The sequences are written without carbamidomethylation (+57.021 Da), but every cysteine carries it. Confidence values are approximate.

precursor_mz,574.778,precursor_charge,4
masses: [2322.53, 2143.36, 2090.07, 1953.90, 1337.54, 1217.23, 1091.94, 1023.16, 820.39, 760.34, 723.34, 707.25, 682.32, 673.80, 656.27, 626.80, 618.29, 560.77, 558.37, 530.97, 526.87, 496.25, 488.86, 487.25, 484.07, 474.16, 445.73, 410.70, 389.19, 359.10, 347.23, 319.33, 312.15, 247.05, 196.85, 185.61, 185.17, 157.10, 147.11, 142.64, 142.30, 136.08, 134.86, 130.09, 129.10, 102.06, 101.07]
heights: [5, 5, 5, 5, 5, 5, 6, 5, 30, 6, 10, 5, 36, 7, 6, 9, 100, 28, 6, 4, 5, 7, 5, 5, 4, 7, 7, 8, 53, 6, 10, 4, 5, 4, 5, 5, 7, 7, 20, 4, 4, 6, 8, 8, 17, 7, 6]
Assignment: DRRYADLTEDQLPSCESLK [confident]
Modifications: only the fixed ones
Formula: C95H154N28O36S
Cleavages seen: 10 of 18
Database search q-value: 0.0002
Order not fixed by the main ion series: D1-D6, S14-E16, S17-L18
Interpreted peaks:
m/z 147.11: y1
m/z 347.23: y3
m/z 723.34: y6
m/z 820.39: y7
m/z 410.70: y7^2
m/z 389.19: b6^2
m/z 445.73: b7^2
m/z 496.25: b8^2
m/z 560.77: b9^2
m/z 618.29: b10^2
m/z 682.32: b11^2
m/z 129.10: y1-H2O
m/z 130.09: y1-NH3
m/z 760.34: b6-NH3
m/z 487.25: b8-H2O^2
m/z 673.80: b11-NH3^2
m/z 474.16: PSCE internal
m/z 101.07: immonium Q
m/z 102.06: immonium E
m/z 136.08: immonium Y

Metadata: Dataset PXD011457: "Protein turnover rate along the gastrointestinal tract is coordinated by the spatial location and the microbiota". Organism: Mus musculus. Sample details: treatment: germ-free. Protein digestion was performed with trypsin. Peptide fragmentation: HCD.